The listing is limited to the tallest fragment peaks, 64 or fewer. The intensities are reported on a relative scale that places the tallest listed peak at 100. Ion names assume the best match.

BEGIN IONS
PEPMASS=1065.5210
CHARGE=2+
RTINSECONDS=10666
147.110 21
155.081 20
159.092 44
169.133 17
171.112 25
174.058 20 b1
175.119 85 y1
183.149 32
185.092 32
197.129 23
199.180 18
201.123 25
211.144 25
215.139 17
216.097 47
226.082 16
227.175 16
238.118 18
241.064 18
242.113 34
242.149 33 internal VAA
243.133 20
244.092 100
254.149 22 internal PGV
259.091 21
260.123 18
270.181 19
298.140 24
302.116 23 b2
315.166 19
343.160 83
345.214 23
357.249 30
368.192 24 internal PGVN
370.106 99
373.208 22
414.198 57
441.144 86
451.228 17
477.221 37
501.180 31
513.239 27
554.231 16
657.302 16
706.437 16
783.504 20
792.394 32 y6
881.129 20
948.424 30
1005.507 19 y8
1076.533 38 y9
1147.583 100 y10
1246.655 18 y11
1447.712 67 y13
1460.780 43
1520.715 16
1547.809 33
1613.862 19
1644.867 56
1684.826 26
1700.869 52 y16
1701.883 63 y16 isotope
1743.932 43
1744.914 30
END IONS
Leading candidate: [+42.0106]-MQQPGVNSVAANVFNQIDR
Probability: 0.99
Mods: acetylation on the N-terminus
Formula: C90H144N28O30S
Calculated mass: 2129.0324 Da
Precursor error: -2.3 ppm
Intensity explained: 28%
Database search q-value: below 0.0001
Protein match: Putative programmed cell death protein (A0A3Q0KMJ7)
Protein positions: 1-19
Organism: Schistosoma mansoni
Precursor neutral mass: 2129.027 Da
Order not shown by the fragments: P4-V6, N7-S8, N12-V13, F14-D18

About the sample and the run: The sample comes from Schistosoma mansoni. The digestion used trypsin.